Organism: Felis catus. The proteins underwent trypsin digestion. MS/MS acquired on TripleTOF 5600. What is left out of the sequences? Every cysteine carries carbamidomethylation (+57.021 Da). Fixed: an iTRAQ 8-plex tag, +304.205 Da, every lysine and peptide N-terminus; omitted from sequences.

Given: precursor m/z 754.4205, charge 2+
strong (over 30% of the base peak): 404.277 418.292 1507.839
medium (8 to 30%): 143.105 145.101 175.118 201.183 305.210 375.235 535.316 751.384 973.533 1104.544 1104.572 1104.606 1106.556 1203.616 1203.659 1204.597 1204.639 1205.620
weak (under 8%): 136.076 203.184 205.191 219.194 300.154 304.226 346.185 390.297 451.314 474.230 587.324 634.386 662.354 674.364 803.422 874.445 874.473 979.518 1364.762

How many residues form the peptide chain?
It contains 11 residues.

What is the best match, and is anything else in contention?
VMVAEALDISR - very strong

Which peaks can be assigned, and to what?
1507.839 (precursor) | 404.277 (b(1)) | 1104.572 (y(10)) | 375.235 (y(3)) | 305.210 (intact tag) | 175.118 (y(1)) | 535.316 (b(2)) | 973.533 (y(9)) | 874.473 (y(8)) | 634.386 (b(3)) | 803.422 (y(7)) | 300.154 (VAE internal)

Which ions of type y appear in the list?
y1, y3, y7, y8, y9 and y10.